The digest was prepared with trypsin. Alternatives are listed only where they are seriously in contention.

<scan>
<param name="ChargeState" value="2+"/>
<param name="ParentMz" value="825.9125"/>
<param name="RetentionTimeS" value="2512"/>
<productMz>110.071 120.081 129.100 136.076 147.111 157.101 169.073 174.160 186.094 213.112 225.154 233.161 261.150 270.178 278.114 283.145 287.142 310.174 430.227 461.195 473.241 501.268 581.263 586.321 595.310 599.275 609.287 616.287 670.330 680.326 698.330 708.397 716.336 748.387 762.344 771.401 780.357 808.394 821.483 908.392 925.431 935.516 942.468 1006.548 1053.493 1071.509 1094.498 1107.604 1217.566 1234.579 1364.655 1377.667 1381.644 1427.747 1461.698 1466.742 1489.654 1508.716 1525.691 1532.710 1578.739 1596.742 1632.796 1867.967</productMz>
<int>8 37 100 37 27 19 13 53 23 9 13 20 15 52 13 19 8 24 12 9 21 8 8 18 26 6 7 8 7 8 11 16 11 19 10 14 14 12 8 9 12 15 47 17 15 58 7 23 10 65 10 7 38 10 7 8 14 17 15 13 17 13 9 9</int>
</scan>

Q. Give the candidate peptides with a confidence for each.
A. GVIFYENGGQLYYK (99%)

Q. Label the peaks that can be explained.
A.
Imm-F 120.081
a2 129.100
Imm-Y 136.076
y1 147.111
b3 270.178
y2 310.174
y3 473.241
y4 586.321
y10-17^2 609.287
y6 771.401
y8-17 925.431
y8 942.468
y9-18 1053.493
y9 1071.509
y10-17 1217.566
y10 1234.579
y11 1381.644